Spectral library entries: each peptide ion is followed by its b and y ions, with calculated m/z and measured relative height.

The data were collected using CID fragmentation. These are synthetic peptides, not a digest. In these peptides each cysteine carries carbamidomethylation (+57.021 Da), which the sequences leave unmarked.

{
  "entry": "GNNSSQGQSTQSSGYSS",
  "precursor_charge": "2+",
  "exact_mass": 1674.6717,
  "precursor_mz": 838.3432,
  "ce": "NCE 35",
  "mz_array": [286.115, 356.145, 373.147, 413.167, 460.179, 500.199, 587.231, 588.237, 645.259, 715.289, 773.317, 816.337, 860.349, 903.369, 961.397, 1031.428, 1088.449, 1089.456, 1176.488, 1216.508, 1263.520, 1303.540, 1320.541, 1390.572, 1483.604],
  "intensity_array": [17, 38, 74, 62, 62, 129, 501, 360, 43, 295, 622, 350, 167, 999, 106, 92, 617, 761, 147, 236, 203, 147, 103, 99, 133],
  "annotation": ["b3", "y3", "b4", "y4", "b5", "y5", "y6", "b6", "b7", "y7", "b8", "y8", "b9", "y9", "b10", "y10", "y11", "b11", "b12", "y12", "b13", "y13", "b14", "y14", "b15"]
}

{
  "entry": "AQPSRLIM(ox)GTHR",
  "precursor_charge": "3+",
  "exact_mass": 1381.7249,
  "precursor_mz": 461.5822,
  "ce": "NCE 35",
  "mz_array": [175.119, 200.103, 207.116, 235.627, 270.648, 297.156, 309.145, 312.178, 327.190, 365.687, 383.732, 384.188, 413.226, 470.247, 500.279, 540.289, 543.795, 592.322, 604.814, 617.282, 656.351, 730.366, 766.457, 843.451, 913.492, 1071.562],
  "intensity_array": [2, 75, 1, 1, 1, 2, 2, 1, 1, 2, 4, 4, 2, 3, 2, 1, 4, 999, 3, 4, 1, 1, 1, 1, 1, 1],
  "annotation": ["y1", "b2", "y3++", "y4++", "b5++", "b3", "y5++", "y2", "b6++", "y6++", "b7++", "b4", "y3", "y4", "y8++", "b5", "y9++", "y10++", "b11++", "y5", "y11++", "y6", "b7", "y7", "b8", "b10"]
}

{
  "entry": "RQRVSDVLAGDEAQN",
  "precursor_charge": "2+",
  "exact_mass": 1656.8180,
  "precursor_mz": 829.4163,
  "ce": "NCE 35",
  "mz_array": [261.119, 285.167, 332.156, 421.236, 441.268, 461.199, 477.778, 513.296, 540.336, 541.807, 576.226, 599.320, 627.369, 633.247, 663.842, 687.336, 699.360, 704.285, 742.395, 751.366, 763.390, 817.369, 841.464, 916.437, 954.548, 1025.585, 1031.464, 1082.607, 1118.496, 1197.633, 1217.564, 1373.666, 1397.713, 1501.724],
  "intensity_array": [2, 9, 3, 7, 15, 6, 17, 35, 12, 37, 4, 999, 19, 15, 185, 23, 49, 28, 219, 3, 156, 14, 18, 99, 21, 15, 3, 8, 5, 37, 4, 8, 3, 3],
  "annotation": ["y2", "b2", "y3", "b7++", "b3", "y4", "b8++", "b9++", "b4", "b10++", "y5", "b11++", "b5", "y6", "b12++", "y13++", "b13++", "y7", "b6", "y14++", "b14++", "y8", "b7", "y9", "b8", "b9", "y10", "b10", "y11", "b11", "y12", "y13", "b13", "y14"]
}

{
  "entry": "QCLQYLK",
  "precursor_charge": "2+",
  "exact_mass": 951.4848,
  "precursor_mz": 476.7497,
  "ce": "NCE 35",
  "mz_array": [147.113, 260.197, 276.163, 289.096, 332.705, 402.181, 423.260, 530.239, 551.319, 664.403, 693.302, 806.387, 824.433],
  "intensity_array": [144, 197, 2, 74, 15, 67, 999, 7, 748, 389, 17, 49, 24],
  "annotation": ["y1", "y2", "y4++", "b2", "y5++", "b3", "y3", "b4", "y4", "y5", "b5", "b6", "y6"]
}

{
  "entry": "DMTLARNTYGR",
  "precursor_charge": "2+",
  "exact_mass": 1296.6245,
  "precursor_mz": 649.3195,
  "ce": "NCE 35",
  "mz_array": [232.140, 247.075, 348.122, 383.701, 395.204, 401.697, 419.220, 452.221, 461.206, 475.762, 496.251, 526.286, 532.244, 562.264, 591.806, 610.294, 688.345, 766.395, 802.388, 837.433, 903.435, 950.517, 1051.564, 1066.499, 1123.520],
  "intensity_array": [7, 11, 23, 4, 18, 4, 7, 50, 11, 18, 19, 29, 18, 6, 999, 59, 19, 9, 20, 15, 34, 4, 3, 18, 30],
  "annotation": ["y2", "b2", "b3", "y6++", "y3", "b7++", "y7++", "b8++", "b4", "y8++", "y4", "y9++", "b5", "b10++", "y10++", "y5", "b6", "y6", "b7", "y7", "b8", "y8", "y9", "b9", "b10"]
}

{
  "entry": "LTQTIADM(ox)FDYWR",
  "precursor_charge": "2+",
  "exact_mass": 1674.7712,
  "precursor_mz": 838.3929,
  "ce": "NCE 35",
  "mz_array": [343.198, 361.198, 444.245, 467.200, 524.262, 557.329, 560.232, 616.774, 628.366, 639.289, 667.298, 731.327, 743.393, 781.851, 786.357, 890.429, 933.392, 1037.497, 1048.419, 1119.456, 1152.524, 1232.541, 1315.588, 1333.588, 1461.647, 1501.667, 1562.694],
  "intensity_array": [17, 89, 52, 2, 147, 110, 18, 10, 48, 111, 7, 119, 34, 41, 124, 29, 119, 36, 351, 999, 90, 124, 52, 124, 13, 44, 1],
  "annotation": ["b3", "y2", "b4", "y6++", "y3", "b5", "y8++", "y9++", "b6", "y4", "y10++", "y11++", "b7", "y12++", "y5", "b8", "y6", "b9", "y7", "y8", "b10", "y9", "b11", "y10", "y11", "b12", "y12"]
}

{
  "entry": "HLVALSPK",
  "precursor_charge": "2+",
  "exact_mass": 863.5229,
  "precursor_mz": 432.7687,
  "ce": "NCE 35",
  "mz_array": [147.113, 244.166, 251.150, 258.163, 307.697, 311.190, 331.198, 350.219, 359.716, 364.239, 421.256, 444.282, 515.319, 534.340, 614.387, 621.372, 718.425, 727.471],
  "intensity_array": [14, 161, 669, 1, 1, 3, 64, 74, 5, 1, 30, 17, 165, 67, 999, 147, 12, 301],
  "annotation": ["y1", "y2", "b2", "y5++", "y6++", "b6++", "y3", "b3", "b7++", "y7++", "b4", "y4", "y5", "b5", "y6", "b6", "b7", "y7"]
}

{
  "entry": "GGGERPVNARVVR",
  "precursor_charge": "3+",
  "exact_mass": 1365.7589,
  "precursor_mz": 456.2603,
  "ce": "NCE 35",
  "mz_array": [137.597, 172.072, 175.119, 187.132, 229.111, 265.182, 274.187, 277.638, 300.701, 301.114, 327.172, 357.722, 373.256, 384.193, 407.256, 419.712, 457.215, 497.762, 529.357, 533.833, 547.297, 554.268, 596.831, 598.355, 600.394, 653.337, 655.376, 714.437, 767.379, 813.505, 838.417, 910.558, 994.518, 1093.586],
  "intensity_array": [1, 50, 386, 148, 13, 42, 167, 49, 206, 206, 86, 136, 480, 74, 148, 119, 8, 289, 25, 47, 210, 59, 999, 358, 47, 241, 79, 29, 130, 8, 51, 4, 2, 1],
  "annotation": ["y2++", "b3", "y1", "y3++", "b5++", "y4++", "y2", "b6++", "y5++", "b4", "b7++", "y6++", "y3", "b8++", "y7++", "b9++", "b5", "b10++", "y4", "y9++", "b11++", "b6", "b12++", "y10++", "y5", "b7", "y12++", "y6", "b8", "y7", "b9", "y8", "b10", "b11"]
}

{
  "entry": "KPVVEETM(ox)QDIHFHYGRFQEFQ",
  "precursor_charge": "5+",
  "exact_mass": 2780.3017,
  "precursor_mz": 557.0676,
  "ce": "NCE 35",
  "mz_array": [163.115, 212.650, 226.155, 277.171, 294.145, 325.223, 341.692, 392.216, 404.525, 423.187, 424.292, 453.547, 456.222, 465.734, 475.234, 529.763, 536.928, 537.754, 551.246, 553.334, 569.943, 575.271, 587.276, 643.305, 666.969, 679.817, 682.377, 695.339, 712.348, 743.665, 748.347, 783.425, 787.048, 819.702, 830.062, 862.402, 885.076, 911.437, 930.460, 935.943, 1042.505, 1058.519, 1074.500, 1173.546, 1179.516],
  "intensity_array": [1, 32, 114, 187, 52, 202, 144, 173, 13, 33, 435, 17, 24, 138, 37, 49, 204, 369, 3, 2, 99, 122, 140, 155, 656, 38, 300, 999, 25, 583, 28, 50, 145, 29, 729, 25, 6, 16, 22, 6, 17, 4, 3, 2, 1],
  "annotation": ["b3++", "b4++", "b2", "b5++", "y2", "b3", "b6++", "b7++", "y9+++", "y3", "b4", "y10+++", "y7++", "b8++", "b12+++", "b9++", "y12+++", "y8++", "y4", "b5", "b14+++", "y13+++", "b10++", "b16+++", "y15+++", "y10++", "b6", "b17+++", "b12++", "y17+++", "y11++", "b7", "b19+++", "y19+++", "b20+++", "y13++", "y21+++", "y7", "b8", "b15++", "b17++", "b9", "y8", "b10", "y18++"]
}

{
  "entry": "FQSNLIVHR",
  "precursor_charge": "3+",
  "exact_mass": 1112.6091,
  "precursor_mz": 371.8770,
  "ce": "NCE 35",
  "mz_array": [156.593, 175.119, 206.127, 262.669, 276.134, 312.178, 319.211, 363.166, 376.232, 411.246, 419.748, 470.256, 477.209, 483.778, 524.330, 590.293, 637.414, 703.377, 751.457, 802.446],
  "intensity_array": [16, 118, 72, 36, 189, 103, 15, 128, 11, 662, 999, 14, 56, 133, 90, 289, 14, 28, 2, 1],
  "annotation": ["y2++", "y1", "y3++", "y4++", "b2", "y2", "y5++", "b3", "y6++", "y3", "y7++", "b8++", "b4", "y8++", "y4", "b5", "y5", "b6", "y6", "b7"]
}